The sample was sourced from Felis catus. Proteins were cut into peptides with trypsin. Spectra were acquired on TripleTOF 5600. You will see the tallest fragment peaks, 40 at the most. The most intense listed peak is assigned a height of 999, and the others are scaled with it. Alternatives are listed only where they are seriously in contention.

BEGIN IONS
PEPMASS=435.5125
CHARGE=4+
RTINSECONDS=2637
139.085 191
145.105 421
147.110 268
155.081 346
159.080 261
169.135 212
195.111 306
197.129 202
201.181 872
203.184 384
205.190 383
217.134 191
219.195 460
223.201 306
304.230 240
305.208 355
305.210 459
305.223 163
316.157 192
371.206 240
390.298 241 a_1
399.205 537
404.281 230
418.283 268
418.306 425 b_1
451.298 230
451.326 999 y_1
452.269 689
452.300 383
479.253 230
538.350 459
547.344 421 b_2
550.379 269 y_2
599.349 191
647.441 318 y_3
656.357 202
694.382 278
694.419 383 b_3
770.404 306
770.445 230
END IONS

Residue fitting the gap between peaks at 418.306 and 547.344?
They sit 129.038 apart, and that matches glutamate (E) (residue mass 129.043).

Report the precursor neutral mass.
First m/z − 1.00728, then × 4: 1738.021 Da.

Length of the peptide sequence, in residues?
10 residues in total.

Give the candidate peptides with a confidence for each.
(+304.21)-LEFPPGFPVK(+304.21)
Match confidence: almost certain, 99%

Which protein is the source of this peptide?
Ankyrin repeat domain-containing protein (ANKRD13A, A0ABI7ZR89), residues 401 to 410.

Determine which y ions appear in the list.
y1, y2 and y3.